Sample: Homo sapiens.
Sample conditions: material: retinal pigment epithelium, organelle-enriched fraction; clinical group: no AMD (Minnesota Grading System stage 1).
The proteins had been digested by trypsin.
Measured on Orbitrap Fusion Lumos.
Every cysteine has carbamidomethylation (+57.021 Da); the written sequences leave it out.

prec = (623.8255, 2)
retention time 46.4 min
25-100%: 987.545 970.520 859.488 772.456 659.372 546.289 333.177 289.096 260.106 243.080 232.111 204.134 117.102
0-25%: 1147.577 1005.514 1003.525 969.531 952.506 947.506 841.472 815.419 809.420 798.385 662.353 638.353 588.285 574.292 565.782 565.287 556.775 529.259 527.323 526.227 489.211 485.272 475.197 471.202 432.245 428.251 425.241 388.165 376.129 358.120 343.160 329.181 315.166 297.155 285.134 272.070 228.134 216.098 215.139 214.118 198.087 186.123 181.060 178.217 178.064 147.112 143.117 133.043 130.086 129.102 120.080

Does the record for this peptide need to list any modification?
Modifications to report: none.

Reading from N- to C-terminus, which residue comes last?
Lysine, K.

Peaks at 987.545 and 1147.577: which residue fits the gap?
The residue matching the gap of 160.032 is cysteine (C) with carbamidomethylation, residue mass 160.031.

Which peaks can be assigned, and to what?
147.11 [y(1)], 204.13 [y(2)], 333.18 [y(3)], 432.25 [y(4)], 546.29 [y(5)], 659.37 [y(6)], 772.46 [y(7)], 859.49 [y(8)], 987.55 [y(9)], 1147.58 [y(10)], 574.29 [y(10)^2], 260.11 [b(2)], 388.17 [b(3)], 475.20 [b(4)], 588.29 [b(5)], 129.10 [y(1)-H2O], 130.09 [y(1)-NH3], 186.12 [y(2)-H2O], 315.17 [y(3)-H2O], 529.26 [y(5)-NH3], 841.47 [y(8)-H2O], 969.53 [y(9)-H2O], 970.52 [y(9)-NH3], 485.27 [y(9)-H2O^2], 565.29 [y(10)-H2O^2], 565.78 [y(10)-NH3^2], 798.39 [b(7)-NH3], 232.11 [a(2)], 198.09 [internal QS-H2O], 214.12 [internal NV], 216.10 [internal QS], 228.13 [internal IN], 289.10 [internal CQ], 329.18 [internal QSL], 343.16 [internal NVE], 358.12 [internal CQS-H2O], 376.13 [internal CQS], 428.25 [internal SLIN], 489.21 [internal CQSL], 133.04 [imm. C(cam)]

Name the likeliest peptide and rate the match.
#1 VCQSLINVEGK (99%)